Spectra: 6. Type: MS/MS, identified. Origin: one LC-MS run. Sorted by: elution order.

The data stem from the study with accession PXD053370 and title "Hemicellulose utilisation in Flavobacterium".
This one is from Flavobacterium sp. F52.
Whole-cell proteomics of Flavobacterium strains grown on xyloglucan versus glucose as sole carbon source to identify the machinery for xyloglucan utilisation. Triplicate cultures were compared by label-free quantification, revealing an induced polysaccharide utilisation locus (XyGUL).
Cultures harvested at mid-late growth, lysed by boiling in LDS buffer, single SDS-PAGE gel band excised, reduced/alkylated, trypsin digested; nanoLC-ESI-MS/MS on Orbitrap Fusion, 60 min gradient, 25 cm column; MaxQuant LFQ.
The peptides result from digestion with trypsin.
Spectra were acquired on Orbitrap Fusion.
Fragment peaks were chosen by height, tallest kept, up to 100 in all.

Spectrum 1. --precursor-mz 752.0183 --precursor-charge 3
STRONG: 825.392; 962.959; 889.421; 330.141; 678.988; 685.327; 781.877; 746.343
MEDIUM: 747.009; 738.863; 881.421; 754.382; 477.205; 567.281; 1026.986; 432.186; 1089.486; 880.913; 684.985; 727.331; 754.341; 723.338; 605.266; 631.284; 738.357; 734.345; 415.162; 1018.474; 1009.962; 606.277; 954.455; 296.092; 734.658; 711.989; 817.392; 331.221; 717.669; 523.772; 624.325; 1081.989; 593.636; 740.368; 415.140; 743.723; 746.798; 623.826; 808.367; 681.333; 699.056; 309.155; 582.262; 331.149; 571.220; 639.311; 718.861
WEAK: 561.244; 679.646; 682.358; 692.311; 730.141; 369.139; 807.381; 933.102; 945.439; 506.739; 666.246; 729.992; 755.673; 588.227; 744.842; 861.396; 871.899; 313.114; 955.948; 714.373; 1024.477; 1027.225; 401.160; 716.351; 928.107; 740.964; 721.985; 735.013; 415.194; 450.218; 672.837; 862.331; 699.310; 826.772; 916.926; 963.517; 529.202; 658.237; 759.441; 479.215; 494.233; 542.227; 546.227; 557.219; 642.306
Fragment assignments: 331.221 (y2 +RR); 523.772 (y9^2); 567.281 (y10^2 +S); 623.826 (y11^2 +L); 681.333 (y12^2 +D); 738.357 (y13^2 +N); 781.877 (y14^2 +S); 825.392 (y15^2 +S); 889.421 (y16^2 +Q); 962.959 (y17^2 +F); 642.306 (y17^3); 1026.986 (y18^2 +Q); 330.141 (b3 +SNQ); 477.205 (b4 +F); 605.266 (b5 +Q); 692.311 (b6 +S); 672.837 (y12-NH3^2); 880.913 (y16-NH3^2); 954.455 (y17-NH3^2); 1018.474 (y18-NH3^2); 313.114 (b3-NH3); 746.343 (precursor-NH3^3); 624.325 (y11^2+i); 881.421 (y16-NH3^2+i)
Proposed peptide: SNQFQSSNDLSNTTAVNDRR
Posterior probability: 0.99
Explained intensity: 51%; Cleavages seen: 11 of 19; Residues whose order the peaks leave open: S1-N2, N12-D18

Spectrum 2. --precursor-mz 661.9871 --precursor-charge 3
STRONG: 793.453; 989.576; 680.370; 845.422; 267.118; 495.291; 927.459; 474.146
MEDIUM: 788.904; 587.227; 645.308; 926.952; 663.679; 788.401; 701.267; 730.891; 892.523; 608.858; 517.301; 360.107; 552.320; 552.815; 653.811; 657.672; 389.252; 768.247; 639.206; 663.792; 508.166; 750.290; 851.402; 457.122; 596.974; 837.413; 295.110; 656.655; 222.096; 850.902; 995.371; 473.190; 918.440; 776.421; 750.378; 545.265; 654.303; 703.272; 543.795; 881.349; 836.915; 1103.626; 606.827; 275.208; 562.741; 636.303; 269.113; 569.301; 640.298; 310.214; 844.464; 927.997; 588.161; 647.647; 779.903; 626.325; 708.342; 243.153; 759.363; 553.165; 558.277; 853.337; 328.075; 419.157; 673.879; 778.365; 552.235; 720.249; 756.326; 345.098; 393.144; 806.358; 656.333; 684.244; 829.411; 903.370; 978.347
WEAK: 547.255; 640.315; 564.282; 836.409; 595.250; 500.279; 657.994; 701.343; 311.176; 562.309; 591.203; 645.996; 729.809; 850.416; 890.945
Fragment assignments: 275.208 (y2 +KK); 389.252 (y3 +N); 517.301 (y4 +Q); 680.370 (y5 +Y); 793.453 (y6 +L); 892.523 (y7 +V); 989.576 (y8 +P); 495.291 (y8^2); 1103.626 (y9 +N); 552.320 (y9^2); 608.858 (y10^2 +L); 730.891 (y12^2 +DE); 788.401 (y13^2 +D); 845.422 (y14^2 +N); 926.952 (y15^2 +Y); 295.110 (b2 +MY); 639.206 (b5 +NDD); 768.247 (b6 +E); 995.371 (b8 +LN); 500.279 (y4-NH3); 776.421 (y6-NH3); 543.795 (y9-NH3^2); 836.409 (y14-H2O^2); 836.915 (y14-NH3^2); 918.440 (y15-NH3^2); 978.347 (b8-NH3); 267.118 (a2); 310.214 (internal-PVL); 473.190 (internal-DDEL); 474.146 (internal-NDDE); 508.166 (internal-YNDD); 788.904 (y13^2+i); 837.413 (y14-NH3^2+i); 927.459 (y15^2+i)
Proposed peptide: MYNDDELNPVLYQNKK
Posterior probability: 0.99
Explained intensity: 61%; Cleavages seen: 14 of 15; Residues whose order the peaks leave open: none

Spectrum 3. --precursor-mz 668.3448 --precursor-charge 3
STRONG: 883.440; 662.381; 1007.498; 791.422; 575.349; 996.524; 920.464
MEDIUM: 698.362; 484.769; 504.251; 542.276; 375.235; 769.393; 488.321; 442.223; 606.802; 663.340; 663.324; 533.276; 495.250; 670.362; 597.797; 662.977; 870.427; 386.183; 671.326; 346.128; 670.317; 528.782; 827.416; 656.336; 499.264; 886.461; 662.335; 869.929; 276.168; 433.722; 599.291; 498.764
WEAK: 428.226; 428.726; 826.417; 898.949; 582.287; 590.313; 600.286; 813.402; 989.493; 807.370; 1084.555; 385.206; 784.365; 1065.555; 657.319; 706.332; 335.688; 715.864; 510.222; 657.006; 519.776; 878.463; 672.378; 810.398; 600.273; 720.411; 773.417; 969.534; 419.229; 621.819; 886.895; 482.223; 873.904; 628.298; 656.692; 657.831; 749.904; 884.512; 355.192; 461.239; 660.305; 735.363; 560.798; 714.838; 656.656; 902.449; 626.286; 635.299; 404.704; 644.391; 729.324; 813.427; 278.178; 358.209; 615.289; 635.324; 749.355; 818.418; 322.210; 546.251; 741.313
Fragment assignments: 276.168 (y2 +TR); 375.235 (y3 +V); 488.321 (y4 +I); 575.349 (y5 +S); 662.381 (y6 +S); 791.422 (y7 +E); 920.464 (y8 +E); 1007.498 (y9 +S); 504.251 (y9^2); 560.798 (y10^2 +I); 386.183 (b3 +TFH); 542.276 (b5 +VG); 599.291 (b6 +G); 698.362 (b7 +V); 769.393 (b8 +A); 385.206 (b8^2); 826.417 (b9 +G); 883.440 (b10 +G); 442.223 (b10^2); 996.524 (b11 +I); 498.764 (b11^2); 606.802 (b13^2 +SE); 671.326 (b14^2 +E); 714.838 (b15^2 +S); 358.209 (y3-NH3); 773.417 (y7-H2O); 902.449 (y8-H2O); 989.493 (y9-H2O); 495.250 (y9-H2O^2); 404.704 (b9-H2O^2); 1065.555 (b12-H2O); 533.276 (b12-H2O^2); 597.797 (b13-H2O^2); 749.355 (b16-H2O^2); 670.362 (a7); 662.335 (precursor-H2O^3); 499.264 (b11^2+i)
Proposed peptide: TFHVGGVAGGISEESSIVTR
Posterior probability: 0.99
Explained intensity: 72%; Cleavages seen: 15 of 19; Residues whose order the peaks leave open: T1-H3, V4-G5, T19-R20

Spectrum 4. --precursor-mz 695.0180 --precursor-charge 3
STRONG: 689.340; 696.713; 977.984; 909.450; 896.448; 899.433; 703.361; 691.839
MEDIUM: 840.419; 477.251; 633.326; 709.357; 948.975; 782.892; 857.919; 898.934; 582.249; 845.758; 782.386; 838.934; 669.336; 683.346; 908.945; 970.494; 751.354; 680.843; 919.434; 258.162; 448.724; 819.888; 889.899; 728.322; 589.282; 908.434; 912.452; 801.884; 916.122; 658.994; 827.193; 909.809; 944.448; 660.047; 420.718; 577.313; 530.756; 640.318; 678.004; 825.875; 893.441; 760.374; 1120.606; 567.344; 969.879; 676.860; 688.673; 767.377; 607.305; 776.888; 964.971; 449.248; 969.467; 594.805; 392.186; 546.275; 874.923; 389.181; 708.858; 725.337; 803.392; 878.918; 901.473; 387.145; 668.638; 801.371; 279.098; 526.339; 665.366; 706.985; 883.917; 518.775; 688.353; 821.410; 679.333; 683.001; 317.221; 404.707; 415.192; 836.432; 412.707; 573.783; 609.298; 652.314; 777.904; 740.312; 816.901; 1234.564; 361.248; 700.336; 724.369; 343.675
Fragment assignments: 317.221 (y3 +AVK); 703.361 (y7); 840.419 (y8 +H); 420.718 (y8^2); 477.251 (y9^2 +L); 708.858 (y13^2); 782.386 (y14^2 +F); 838.934 (y15^2 +L); 977.984 (y17^2 +YD); 896.448 (b7); 448.724 (b7^2); 883.917 (b15^2); 919.434 (b16^2 +A); 343.675 (y7-NH3^2); 700.336 (y13-NH3^2); 969.467 (y17-NH3^2); 389.181 (b3-H2O); 751.354 (b6-NH3); 874.923 (b15-H2O^2); 689.340 (precursor-NH3^3); 782.892 (y14^2+i)
Proposed peptide: KYDLFTQYALHAADEAVK
Posterior probability: 0.99
Explained intensity: 30%; Cleavages seen: 10 of 17; Residues whose order the peaks leave open: Y2-D3, T6-Q7, Y8-A9, A12-E15, V17-K18

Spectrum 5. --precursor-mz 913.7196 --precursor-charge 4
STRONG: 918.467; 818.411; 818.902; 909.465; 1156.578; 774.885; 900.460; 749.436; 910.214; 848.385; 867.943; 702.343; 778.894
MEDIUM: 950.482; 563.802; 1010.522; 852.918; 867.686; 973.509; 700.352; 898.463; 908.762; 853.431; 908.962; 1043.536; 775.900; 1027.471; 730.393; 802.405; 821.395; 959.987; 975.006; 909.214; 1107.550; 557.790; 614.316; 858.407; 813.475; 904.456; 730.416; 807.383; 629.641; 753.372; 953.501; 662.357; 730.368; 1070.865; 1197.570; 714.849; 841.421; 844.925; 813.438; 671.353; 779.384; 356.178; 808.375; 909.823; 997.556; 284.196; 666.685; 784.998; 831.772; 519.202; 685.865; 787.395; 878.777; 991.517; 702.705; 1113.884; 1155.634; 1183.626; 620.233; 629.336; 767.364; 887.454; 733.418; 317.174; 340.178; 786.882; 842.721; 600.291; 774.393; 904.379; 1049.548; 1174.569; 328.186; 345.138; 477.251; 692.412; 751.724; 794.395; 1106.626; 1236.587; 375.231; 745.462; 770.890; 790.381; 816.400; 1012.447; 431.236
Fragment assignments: 692.412 (y6); 749.436 (y7 +G); 375.231 (y7^2); 563.802 (y10^2 +DYV); 774.885 (y14^2); 818.411 (y15^2 +S); 867.943 (y16^2 +V); 918.467 (y17^2 +T); 975.006 (y18^2 +L); 1156.578 (y21^2 +TDF); 867.686 (y31^4); 700.352 (b6); 813.438 (b7 +L); 614.316 (b11^2); 778.894 (b14^2 +ITD); 908.962 (b16^2 +FL); 1070.865 (b29^3); 853.431 (b8-NH3); 900.460 (b16-NH3^2); 950.482 (b17-H2O^2); 1043.536 (b19-H2O^2); 909.214 (precursor-H2O^4); 909.465 (precursor-NH3^4); 284.196 (internal-LLG)
Proposed peptide: AIEKEELGKDNITDFLTVSFSSTDYVGHLLGPR
Posterior probability: 0.90
Explained intensity: 37%; Cleavages seen: 15 of 32; Residues whose order the peaks leave open: A1-I2, E3-E6, G8-N11, T13-D14, F20-T23, D24-V26, H28-L29, L30-R33

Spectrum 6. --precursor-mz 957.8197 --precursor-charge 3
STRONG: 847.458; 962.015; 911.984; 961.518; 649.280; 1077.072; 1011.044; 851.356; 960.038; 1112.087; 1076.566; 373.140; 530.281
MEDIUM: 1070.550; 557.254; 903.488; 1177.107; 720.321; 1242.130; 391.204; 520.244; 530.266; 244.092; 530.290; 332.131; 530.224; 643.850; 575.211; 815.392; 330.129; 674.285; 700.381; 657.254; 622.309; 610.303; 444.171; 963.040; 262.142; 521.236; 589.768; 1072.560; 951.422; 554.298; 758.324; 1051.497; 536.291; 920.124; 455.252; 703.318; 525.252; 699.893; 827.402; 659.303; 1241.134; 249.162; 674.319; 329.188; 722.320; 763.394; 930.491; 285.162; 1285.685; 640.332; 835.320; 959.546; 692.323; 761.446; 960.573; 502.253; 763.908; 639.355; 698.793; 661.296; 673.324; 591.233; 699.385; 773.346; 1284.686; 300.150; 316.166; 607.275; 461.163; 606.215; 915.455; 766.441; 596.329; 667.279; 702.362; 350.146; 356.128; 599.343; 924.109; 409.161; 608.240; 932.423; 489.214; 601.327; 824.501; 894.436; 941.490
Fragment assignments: 262.142 (y2 +DK); 815.392 (y6); 1070.550 (y9 +AAL); 1284.686 (y11 +TI); 699.385 (y12^2 +L); 847.458 (y16^2); 911.984 (y17^2 +E); 961.518 (y18^2 +V); 1011.044 (y19^2 +V); 1076.566 (y20^2 +M); 1112.087 (y21^2 +A); 1241.134 (y23^2 +EE); 920.124 (y25^3 +YN); 391.204 (b3 +LYN); 520.244 (b4 +E); 649.280 (b5 +E); 720.321 (b6 +A); 851.356 (b7 +M); 932.423 (b8-H2O); 249.162 (a2); 692.323 (a6); 330.129 (internal-EEA); 444.171 (internal-NEEA); 699.893 (y12^2+i); 962.015 (y18^2+i); 1077.072 (y20^2+i); 1285.685 (y11+i)
Proposed peptide: LYNEEAMVVEPAGALTIAALDFYKDK
Posterior probability: 0.99
Explained intensity: 48%; Cleavages seen: 14 of 25; Residues whose order the peaks leave open: Y2-N3, P11-A14, T16-I17, A18-L20, D21-K24, D25-K26